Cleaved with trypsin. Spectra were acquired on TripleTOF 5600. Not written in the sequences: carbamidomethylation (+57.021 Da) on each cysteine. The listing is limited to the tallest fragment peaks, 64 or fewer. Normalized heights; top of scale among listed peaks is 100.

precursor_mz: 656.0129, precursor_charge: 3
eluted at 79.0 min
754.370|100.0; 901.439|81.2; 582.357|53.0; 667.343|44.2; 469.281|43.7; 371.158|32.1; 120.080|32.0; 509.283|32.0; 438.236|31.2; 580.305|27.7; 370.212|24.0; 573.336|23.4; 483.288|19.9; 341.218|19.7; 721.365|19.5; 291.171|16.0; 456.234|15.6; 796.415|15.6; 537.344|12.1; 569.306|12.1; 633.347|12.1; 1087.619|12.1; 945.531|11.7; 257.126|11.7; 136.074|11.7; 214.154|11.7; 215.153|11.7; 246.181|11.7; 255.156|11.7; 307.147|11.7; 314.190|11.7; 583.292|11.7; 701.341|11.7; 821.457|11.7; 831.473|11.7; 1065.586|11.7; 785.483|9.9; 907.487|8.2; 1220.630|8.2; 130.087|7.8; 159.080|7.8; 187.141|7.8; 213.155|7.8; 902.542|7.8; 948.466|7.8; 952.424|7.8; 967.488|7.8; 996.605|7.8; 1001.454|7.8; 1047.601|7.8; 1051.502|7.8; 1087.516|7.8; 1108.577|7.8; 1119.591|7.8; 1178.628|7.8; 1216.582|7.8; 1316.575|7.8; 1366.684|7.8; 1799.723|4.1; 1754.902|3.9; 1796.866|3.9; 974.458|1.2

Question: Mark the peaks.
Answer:
y3	291.171
y4	438.236
y6	580.305
y7	667.343
y8	754.370
y9	901.439
y12	1216.582
b3	341.218
b4	469.281
b5	582.357
b10	1065.586
y1-NH3	130.087
y14-H2O	1366.684
b10-H2O	1047.601
internal-QQ	257.126
internal-PASD	371.158
internal-LQQI	483.288
immonium F	120.080

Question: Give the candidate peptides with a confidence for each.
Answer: VLQQIPASDLFSSAAFGSK (prob. 0.99)

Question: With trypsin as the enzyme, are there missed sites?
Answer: No.